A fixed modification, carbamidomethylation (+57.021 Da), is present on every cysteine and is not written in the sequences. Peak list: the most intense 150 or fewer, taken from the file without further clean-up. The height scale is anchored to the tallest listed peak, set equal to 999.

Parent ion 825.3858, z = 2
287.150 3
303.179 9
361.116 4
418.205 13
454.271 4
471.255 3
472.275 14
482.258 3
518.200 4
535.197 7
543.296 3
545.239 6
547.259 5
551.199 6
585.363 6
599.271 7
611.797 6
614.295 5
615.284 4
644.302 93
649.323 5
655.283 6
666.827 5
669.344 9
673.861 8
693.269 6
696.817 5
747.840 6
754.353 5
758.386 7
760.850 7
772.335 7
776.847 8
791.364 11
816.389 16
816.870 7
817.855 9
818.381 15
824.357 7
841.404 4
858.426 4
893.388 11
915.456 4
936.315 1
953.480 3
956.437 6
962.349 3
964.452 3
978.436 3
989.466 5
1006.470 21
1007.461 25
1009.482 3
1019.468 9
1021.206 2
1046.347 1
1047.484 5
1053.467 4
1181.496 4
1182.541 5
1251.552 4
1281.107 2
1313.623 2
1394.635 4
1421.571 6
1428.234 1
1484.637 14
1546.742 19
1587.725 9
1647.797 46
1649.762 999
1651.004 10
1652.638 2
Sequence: VGTK[hydroxyisobutyryl]CCTLPEDQR
Match probability: 0.30
Competing matches: none of these (0.70)
Observed mass: 1648.757 Da
Fragment ions: 303.179 y2; 418.205 y3; 644.302 y5; 858.426 y7; 696.817 y10++; 472.275 b4; 893.388 b7; 1006.470 b8; 841.404 y7-NH3; 454.271 b4-H2O; 614.295 b5-H2O; 615.284 b5-NH3; 816.870 parent-NH3++; 1649.762 parent

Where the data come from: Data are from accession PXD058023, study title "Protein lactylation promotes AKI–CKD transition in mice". Sample source (organism): Mus musculus. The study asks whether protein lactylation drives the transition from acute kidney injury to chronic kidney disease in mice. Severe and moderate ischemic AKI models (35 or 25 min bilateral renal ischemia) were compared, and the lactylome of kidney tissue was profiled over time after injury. Recorded for this sample: material: kidney. Enzyme used for proteolysis: trypsin. For these measurements the instrument was timsTOF Pro. Charge deconvolution was applied to those fragments whose charge was readable.